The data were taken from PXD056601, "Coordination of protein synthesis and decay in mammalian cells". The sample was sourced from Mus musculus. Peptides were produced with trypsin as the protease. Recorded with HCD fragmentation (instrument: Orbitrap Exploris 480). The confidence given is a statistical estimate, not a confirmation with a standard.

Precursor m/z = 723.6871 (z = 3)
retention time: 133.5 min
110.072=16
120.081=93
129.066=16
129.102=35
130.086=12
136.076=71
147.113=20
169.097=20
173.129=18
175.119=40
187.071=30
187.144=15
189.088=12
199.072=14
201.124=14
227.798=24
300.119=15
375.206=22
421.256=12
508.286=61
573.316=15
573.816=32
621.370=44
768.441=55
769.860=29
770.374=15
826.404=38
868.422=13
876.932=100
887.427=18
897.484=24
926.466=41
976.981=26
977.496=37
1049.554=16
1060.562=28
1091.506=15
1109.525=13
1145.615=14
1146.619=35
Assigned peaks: {"120.081": "F immonium", "136.076": "Y immonium", "173.129": "internal TV-28", "175.119": "y_1", "189.088": "a_2", "199.072": "b_2-18", "201.124": "internal TV", "300.119": "b_3-18", "421.256": "y_3", "508.286": "y_4", "621.370": "y_5", "768.441": "y_6", "769.860": "y_12^2", "826.404": "y_13^2", "868.422": "y_14-17^2", "876.932": "y_14^2", "897.484": "y_7", "926.466": "y_15^2", "976.981": "y_16^2", "1060.562": "y_8", "1091.506": "b_10-18", "1109.525": "b_10"}
ID: ESTVTLQQAEYEFLSFVR + a sodium ion in place of a proton (+21.982 Da) (site open)
Assignment confidence: 0.90
Observed mass: 2168.039 Da